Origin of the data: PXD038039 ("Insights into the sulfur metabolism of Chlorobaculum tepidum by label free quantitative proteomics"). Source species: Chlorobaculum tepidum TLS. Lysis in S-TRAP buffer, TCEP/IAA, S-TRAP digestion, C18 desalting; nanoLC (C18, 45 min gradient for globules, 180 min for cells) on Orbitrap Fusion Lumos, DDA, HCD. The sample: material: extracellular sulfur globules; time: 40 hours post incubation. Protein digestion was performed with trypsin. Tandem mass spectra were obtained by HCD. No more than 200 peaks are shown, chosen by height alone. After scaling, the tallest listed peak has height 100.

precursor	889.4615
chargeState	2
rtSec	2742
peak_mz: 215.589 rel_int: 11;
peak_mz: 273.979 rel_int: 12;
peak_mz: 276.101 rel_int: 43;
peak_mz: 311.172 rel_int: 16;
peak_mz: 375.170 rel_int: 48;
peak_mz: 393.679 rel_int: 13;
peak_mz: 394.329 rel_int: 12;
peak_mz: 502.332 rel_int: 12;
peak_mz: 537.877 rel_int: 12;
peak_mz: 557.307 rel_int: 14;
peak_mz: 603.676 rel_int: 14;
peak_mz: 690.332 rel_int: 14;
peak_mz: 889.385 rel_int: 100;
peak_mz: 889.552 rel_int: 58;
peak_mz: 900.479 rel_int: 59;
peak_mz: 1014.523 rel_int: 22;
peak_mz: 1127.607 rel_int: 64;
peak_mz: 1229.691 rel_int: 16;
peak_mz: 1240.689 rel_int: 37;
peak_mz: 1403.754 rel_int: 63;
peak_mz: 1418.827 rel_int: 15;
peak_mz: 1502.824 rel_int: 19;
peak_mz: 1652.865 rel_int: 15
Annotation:
b2	276.101
b3-CH4SO	311.172
b3	375.170
y8	900.479
y9	1014.523
y10	1127.607
y11	1240.689
y12	1403.754
y13	1502.824
Proposed peptide: M[Oxidation]QVYILNPLSEAEVR (0.99)
Modified residues: oxidation on M1
Molecular formula: C78H128N20O25S
Monoisotopic mass: 1776.9080 Da
Mass error: +0.2 ppm
Explained intensity: 54%
Backbone bonds with an ion: 6 of 14
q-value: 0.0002
Source protein: Replication-associated recombination protein A (CT0757, Q8KED2)
Protein's organism: Chlorobaculum tepidum
Precursor neutral mass: 1776.908 Da